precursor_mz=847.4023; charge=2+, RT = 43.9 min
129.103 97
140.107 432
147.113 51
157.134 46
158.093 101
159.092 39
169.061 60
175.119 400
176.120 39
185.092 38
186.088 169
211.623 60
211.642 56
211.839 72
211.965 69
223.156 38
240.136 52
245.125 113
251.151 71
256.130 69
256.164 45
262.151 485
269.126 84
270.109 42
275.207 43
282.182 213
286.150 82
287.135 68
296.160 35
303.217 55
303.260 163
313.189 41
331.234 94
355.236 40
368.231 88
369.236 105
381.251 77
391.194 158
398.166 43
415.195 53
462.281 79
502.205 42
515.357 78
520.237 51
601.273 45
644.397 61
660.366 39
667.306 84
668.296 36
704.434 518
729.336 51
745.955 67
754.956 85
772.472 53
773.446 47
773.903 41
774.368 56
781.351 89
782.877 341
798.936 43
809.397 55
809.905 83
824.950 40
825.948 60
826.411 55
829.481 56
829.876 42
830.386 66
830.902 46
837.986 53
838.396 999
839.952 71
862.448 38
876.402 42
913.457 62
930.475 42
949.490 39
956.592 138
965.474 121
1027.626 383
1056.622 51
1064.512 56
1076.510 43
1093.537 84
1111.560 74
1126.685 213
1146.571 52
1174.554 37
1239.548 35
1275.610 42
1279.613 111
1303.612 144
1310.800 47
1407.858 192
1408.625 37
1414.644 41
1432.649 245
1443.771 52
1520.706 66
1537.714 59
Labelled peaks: y1-NH3+ 158.093 | imm W 159.092 | y1+ 175.119 | y2-NH3+ 245.125 | y2+ 262.151 | b2-NH3+ 269.126 | b2+ 286.150 | QK(+56.03) internal 313.189 | y3+ 391.194 | b3-NH3+ 398.166 | b3+ 415.195 | y4+ 520.237 | b4+ 601.273 | y5+ 667.306 | b5+ 729.336 | y11-NH3++ 774.368 | y6+ 781.351 | y11++ 782.877 | parent-H2O++ 838.396 | b6+ 913.457 | y7+ 965.474 | y8-NH3+ 1076.510 | y8+ 1093.537 | a8+ 1146.571 | b8+ 1174.554 | a9+ 1275.610 | y9+ 1279.613 | b9+ 1303.612 | b10-H2O+ 1414.644 | b10+ 1432.649
Peptide candidates:
  EREWQK(+56.03)NFEESR, probability 0.90
Precursor error: +2.6 ppm; Bonds covered: 11 of 11; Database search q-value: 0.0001; Stretches of unproven order: none

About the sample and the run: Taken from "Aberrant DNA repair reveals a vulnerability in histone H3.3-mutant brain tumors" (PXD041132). In terms of species, the sample is from Homo sapiens. The study asks how pediatric glioma histone H3.3 mutations (K27M, G34R, G34V) affect histone modifications alongside aberrant DNA repair. U2OS cells expressing SNAP-tagged wild-type or mutant H3.3 were extracted, and histone bands were profiled for post-translational modifications by label-free LC-MS/MS, with solvent blanks included. Sample details: strain: U2OS; material: cells (histone gel bands from total extract). Digestion enzyme: trypsin. Fragmentation: HCD; instrument: Q Exactive HF.